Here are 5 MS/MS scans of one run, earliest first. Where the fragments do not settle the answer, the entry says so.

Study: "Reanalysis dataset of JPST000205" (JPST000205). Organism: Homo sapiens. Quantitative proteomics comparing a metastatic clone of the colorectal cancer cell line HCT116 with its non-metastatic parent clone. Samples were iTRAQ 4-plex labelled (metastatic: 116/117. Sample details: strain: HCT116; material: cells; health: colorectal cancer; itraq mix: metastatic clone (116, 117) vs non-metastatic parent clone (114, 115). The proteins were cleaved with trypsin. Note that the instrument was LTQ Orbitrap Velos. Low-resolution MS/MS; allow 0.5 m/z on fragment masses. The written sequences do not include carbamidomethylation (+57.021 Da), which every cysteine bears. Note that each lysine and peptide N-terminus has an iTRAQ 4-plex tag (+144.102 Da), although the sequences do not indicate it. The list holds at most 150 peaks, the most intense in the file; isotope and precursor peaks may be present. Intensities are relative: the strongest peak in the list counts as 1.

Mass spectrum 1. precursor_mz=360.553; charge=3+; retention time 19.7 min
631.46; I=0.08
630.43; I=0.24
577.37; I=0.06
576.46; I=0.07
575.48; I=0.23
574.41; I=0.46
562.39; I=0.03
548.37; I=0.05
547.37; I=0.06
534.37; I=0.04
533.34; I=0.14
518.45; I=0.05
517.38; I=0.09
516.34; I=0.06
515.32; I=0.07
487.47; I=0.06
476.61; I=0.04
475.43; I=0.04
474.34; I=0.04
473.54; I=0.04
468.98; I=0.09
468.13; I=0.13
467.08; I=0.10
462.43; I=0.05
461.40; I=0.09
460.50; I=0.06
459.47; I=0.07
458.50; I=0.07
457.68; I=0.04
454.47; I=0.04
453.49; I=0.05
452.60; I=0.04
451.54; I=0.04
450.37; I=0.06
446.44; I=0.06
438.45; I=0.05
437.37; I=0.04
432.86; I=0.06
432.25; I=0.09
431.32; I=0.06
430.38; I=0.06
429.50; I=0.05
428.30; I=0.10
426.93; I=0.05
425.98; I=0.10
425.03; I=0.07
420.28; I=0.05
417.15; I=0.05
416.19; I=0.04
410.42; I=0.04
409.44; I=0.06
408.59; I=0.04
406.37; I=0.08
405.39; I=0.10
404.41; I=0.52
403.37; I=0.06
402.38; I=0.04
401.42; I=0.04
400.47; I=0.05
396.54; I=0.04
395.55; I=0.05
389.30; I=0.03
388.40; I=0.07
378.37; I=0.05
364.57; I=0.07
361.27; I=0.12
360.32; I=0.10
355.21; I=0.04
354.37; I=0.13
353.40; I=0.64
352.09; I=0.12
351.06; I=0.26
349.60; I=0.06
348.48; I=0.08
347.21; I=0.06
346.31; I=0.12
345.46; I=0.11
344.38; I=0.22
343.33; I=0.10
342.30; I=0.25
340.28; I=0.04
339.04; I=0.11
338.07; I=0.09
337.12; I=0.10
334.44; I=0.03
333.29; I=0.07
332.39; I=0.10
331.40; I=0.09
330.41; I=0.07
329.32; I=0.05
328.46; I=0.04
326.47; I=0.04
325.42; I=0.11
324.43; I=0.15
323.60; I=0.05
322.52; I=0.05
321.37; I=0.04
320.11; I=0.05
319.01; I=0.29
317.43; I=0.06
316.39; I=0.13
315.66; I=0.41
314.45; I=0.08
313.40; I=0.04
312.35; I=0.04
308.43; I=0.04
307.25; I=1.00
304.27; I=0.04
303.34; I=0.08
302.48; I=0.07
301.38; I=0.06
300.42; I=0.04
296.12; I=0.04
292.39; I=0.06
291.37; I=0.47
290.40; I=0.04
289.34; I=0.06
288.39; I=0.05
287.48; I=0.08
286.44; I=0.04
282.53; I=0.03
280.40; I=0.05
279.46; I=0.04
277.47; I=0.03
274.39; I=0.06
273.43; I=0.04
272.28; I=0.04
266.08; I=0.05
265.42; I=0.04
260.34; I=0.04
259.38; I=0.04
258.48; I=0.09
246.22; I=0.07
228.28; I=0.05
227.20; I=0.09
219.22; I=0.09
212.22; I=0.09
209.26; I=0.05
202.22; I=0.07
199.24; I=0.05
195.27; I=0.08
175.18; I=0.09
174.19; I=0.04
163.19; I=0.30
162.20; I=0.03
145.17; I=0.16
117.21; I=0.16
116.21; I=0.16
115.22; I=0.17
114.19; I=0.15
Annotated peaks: y1 +K 291.37, y2 +L 404.41, y3 +E 533.34, y4 +P 630.43, y4(2+) 315.66, b2 +AH 353.40, b3 +P 450.37, b4 +P 547.37, b5(2+) +E 339.04, b2 M+1 354.37, y2 M+1 405.39, y3 M+1 534.37, y4 M+1 631.46
Candidate: AHPPELK
Assignment confidence: probable, 90%
Not ruled out: none found
Elemental formula: C44[13C]6H82N12[15N]2O12; Backbone bonds with an ion: 5 of 6; Precursor neutral mass: 1078.637 Da

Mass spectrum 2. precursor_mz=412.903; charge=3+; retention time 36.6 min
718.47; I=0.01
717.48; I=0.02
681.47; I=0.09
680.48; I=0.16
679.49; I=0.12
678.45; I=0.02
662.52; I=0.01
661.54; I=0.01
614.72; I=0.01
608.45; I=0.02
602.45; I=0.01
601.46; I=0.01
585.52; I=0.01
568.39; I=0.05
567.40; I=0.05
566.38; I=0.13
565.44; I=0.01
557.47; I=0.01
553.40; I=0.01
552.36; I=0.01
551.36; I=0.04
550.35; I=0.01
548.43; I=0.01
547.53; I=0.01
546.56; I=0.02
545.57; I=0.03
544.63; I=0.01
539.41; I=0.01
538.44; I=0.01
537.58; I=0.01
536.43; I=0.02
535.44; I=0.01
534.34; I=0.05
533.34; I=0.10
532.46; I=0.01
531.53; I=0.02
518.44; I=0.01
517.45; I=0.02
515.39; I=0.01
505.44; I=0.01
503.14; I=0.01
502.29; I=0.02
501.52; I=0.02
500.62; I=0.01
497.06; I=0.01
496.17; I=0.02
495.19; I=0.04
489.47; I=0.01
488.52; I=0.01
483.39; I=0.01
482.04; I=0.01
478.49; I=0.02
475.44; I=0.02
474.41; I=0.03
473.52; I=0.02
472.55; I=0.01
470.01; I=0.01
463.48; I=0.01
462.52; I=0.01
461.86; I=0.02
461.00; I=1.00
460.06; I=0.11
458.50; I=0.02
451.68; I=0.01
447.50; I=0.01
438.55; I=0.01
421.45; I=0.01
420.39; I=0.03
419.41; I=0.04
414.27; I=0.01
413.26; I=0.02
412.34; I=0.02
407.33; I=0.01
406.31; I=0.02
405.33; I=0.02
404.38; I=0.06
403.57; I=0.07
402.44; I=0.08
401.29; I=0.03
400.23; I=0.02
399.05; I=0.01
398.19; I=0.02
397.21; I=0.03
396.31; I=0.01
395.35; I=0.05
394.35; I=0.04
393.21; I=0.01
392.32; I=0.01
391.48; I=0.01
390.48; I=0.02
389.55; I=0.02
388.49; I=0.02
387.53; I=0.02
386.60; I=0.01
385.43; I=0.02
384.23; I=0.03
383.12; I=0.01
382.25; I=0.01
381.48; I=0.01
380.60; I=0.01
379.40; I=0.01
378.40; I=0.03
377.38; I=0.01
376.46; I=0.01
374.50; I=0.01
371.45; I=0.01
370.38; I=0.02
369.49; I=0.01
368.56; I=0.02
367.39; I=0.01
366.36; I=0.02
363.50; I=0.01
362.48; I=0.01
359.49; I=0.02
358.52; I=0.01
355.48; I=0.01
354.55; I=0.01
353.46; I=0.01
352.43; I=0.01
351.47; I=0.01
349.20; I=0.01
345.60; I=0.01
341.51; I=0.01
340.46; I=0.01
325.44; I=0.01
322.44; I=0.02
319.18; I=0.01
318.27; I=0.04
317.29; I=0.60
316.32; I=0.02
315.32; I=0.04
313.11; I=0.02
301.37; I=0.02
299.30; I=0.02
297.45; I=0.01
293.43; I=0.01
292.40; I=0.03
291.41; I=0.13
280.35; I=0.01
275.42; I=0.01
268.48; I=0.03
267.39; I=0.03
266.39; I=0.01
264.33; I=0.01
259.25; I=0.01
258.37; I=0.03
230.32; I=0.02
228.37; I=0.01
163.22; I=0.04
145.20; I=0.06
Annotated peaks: y1 +K 291.41, y8(2+) 461.00, b2 +AT 317.29
Candidate: ATPSTSSGLK
Assignment confidence: unlikely, 25%
Not ruled out: RSSQTQNK - unlikely, 5%
More than one sequence is compatible with the scan.
Precursor neutral mass: 1235.687 Da

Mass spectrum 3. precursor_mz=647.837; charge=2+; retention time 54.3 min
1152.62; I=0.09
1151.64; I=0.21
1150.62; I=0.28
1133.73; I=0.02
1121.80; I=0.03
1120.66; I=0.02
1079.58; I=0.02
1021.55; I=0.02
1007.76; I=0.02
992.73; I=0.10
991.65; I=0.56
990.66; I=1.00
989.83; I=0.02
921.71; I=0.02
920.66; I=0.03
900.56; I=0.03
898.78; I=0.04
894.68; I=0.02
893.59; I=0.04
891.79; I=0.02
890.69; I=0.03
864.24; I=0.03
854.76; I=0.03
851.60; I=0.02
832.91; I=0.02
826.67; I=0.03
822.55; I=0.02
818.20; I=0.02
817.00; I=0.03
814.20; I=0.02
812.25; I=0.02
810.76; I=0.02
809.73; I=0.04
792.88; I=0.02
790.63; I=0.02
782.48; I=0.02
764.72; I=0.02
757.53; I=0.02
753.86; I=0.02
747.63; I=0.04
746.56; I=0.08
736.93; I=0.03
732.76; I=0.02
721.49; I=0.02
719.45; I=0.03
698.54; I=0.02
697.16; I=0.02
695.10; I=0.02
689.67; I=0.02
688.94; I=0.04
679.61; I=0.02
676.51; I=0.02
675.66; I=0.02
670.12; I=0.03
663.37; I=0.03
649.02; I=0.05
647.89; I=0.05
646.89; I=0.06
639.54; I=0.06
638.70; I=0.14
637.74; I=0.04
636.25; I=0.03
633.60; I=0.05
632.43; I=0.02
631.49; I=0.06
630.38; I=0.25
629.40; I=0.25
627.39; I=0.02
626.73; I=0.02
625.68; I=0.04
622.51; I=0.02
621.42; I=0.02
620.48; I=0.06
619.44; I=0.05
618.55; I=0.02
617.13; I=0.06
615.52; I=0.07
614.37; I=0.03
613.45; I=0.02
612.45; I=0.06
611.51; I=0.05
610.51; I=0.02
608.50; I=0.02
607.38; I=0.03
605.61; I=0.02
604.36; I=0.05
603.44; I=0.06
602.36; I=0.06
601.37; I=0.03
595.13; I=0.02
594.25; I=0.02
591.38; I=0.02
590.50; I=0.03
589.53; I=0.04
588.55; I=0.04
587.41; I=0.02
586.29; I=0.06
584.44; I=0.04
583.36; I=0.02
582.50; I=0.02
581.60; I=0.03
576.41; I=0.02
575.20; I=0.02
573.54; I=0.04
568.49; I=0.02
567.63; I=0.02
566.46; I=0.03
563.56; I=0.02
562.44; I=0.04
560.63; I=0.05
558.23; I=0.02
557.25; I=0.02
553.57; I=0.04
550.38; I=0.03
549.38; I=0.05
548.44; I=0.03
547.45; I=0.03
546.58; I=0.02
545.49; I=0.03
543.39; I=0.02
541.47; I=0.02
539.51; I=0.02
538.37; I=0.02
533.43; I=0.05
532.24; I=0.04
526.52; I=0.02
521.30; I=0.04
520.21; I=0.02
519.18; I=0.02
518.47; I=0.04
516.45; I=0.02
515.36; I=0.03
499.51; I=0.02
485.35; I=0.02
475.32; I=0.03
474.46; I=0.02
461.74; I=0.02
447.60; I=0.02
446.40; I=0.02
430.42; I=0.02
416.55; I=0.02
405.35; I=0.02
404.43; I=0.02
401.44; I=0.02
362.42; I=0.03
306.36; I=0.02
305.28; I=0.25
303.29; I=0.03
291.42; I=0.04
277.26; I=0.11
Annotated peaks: y4 474.46, y5 +N 588.55, y7 +TG 746.56, y8 +F 893.59, y9 +P 990.66, b1 +C 305.28, b3 +PF 549.38, b9 1120.66, a1 277.26, prec-18(2+) 638.70, y7 M+1 747.63, y8 M+1 894.68, y9 M+1 991.65
Candidate: CPFTGNVSIR
Assignment confidence: unlikely, 35%
Not ruled out: none found
Precursor neutral mass: 1293.659 Da

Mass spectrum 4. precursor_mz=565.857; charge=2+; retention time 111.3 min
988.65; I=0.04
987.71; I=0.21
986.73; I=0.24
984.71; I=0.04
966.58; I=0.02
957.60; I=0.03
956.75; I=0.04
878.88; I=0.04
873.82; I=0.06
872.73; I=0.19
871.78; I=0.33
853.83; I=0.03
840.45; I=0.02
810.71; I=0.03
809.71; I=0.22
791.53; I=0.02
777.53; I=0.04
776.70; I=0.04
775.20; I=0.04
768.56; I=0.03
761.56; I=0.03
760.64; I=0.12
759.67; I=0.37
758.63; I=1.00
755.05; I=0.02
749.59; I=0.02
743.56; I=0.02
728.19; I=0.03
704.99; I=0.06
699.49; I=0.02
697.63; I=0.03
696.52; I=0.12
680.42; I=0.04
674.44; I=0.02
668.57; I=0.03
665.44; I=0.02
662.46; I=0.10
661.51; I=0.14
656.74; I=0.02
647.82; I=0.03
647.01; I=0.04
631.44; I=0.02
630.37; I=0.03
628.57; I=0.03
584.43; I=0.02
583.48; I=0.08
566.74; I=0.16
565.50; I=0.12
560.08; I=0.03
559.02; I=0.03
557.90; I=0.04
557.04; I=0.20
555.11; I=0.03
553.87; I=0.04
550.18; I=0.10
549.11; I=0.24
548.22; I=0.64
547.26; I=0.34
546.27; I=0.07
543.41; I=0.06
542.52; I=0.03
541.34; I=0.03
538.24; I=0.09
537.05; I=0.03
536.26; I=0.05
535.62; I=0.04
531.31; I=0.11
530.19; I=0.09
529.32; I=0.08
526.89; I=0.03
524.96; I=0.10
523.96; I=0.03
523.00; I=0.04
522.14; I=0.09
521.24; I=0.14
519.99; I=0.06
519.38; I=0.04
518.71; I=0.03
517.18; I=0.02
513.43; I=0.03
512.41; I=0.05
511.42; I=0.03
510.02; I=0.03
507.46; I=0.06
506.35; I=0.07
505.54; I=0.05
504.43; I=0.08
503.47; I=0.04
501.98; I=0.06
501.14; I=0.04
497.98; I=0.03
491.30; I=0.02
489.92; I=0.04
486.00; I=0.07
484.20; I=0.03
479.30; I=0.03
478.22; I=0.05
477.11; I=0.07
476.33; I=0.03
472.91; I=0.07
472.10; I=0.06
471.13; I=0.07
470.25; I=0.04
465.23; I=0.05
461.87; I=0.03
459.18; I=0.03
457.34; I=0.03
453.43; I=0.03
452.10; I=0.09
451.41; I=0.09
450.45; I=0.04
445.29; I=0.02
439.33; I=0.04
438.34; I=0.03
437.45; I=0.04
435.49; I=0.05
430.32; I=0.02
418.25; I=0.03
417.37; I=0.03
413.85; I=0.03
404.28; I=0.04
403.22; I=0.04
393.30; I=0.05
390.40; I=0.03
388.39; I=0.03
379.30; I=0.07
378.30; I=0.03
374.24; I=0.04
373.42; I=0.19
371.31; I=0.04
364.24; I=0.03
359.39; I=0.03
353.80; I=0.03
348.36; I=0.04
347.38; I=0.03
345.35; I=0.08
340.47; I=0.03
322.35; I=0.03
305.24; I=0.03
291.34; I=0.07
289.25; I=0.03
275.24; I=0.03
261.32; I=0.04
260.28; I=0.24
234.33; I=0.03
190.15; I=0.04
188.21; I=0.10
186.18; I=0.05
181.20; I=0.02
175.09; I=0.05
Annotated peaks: y2 +FR 322.35, y3 +L 435.49, y4 +L 548.22, y5 +L 661.51, y6 +P 758.63, y7 +L 871.78, b1 +D 260.28, b2 +L 373.42, b4 +PL 583.48, b5 +L 696.52, b6 +L 809.71, b7 +F 956.75, a2 345.35, prec-18(2+) 557.04, b2 M+1 374.24, y4 M+1 549.11, b4 M+1 584.43, b5 M+1 697.63, y6 M+1 759.67, b6 M+1 810.71, y7 M+1 872.73
Candidate: DLPLLLFR
Assignment confidence: confident, 99%
Not ruled out: none found
Elemental formula: C52[13C]3H91N12[15N]O12; Backbone bonds with an ion: 7 of 7; Precursor neutral mass: 1129.699 Da

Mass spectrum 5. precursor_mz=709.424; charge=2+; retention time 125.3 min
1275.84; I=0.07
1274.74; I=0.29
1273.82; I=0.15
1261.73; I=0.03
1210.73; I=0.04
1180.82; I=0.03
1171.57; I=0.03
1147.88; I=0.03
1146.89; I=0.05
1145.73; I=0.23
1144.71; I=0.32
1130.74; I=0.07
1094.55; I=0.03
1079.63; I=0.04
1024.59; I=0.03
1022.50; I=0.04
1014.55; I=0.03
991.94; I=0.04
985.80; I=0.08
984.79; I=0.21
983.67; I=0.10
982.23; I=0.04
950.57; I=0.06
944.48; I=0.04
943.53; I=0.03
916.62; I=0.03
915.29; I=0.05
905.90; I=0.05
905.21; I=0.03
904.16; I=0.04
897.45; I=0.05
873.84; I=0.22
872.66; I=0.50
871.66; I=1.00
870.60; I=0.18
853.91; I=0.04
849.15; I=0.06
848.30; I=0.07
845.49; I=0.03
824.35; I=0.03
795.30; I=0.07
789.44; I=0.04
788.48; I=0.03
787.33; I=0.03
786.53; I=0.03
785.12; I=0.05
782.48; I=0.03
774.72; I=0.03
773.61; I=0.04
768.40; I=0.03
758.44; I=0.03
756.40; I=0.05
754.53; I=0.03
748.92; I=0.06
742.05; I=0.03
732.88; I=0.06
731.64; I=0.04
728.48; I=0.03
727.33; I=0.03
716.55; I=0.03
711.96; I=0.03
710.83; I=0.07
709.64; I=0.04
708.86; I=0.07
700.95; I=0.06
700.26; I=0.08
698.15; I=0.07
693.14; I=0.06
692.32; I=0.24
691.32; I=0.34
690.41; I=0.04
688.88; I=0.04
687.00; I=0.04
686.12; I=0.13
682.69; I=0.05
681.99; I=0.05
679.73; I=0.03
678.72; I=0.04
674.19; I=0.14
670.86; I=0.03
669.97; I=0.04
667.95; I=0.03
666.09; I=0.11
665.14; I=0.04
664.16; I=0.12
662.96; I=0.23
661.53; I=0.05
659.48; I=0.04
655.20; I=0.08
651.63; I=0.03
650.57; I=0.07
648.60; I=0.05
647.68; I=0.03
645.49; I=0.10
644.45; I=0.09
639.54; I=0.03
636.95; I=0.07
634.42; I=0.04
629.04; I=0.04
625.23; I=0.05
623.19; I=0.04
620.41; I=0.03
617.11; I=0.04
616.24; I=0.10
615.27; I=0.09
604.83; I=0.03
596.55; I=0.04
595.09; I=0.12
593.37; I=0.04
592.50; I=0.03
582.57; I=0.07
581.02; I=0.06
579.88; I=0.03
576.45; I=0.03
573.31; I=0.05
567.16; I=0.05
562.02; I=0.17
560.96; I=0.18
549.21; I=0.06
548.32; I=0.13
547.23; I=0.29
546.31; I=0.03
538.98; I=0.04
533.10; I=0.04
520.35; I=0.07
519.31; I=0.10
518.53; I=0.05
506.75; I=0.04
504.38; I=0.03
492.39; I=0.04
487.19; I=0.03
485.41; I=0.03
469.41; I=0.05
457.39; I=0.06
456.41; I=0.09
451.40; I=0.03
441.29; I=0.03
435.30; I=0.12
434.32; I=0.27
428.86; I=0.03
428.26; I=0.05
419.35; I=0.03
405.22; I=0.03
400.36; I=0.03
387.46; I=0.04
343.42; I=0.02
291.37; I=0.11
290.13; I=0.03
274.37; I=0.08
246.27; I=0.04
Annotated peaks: y5 661.53, y7 +PL 871.66, y8 +L 984.79, y9 +C 1144.71, b2 +EC 434.32, b3 +L 547.23, b4 +P 644.45, b6 +LI 870.60, b7 +I 983.67, b8 +F 1130.74, a1 246.27, a3 519.31, a4 616.24, prec-18(2+) 700.26, y7 M+1 872.66, y8 M+1 985.80, y9 M+1 1145.73
Candidate: ECLPLIIFLR
Assignment confidence: probable, 85%
Not ruled out: none found
Elemental formula: C64[13C]3H112N15[15N]O15S; Backbone bonds with an ion: 8 of 9; Precursor neutral mass: 1416.833 Da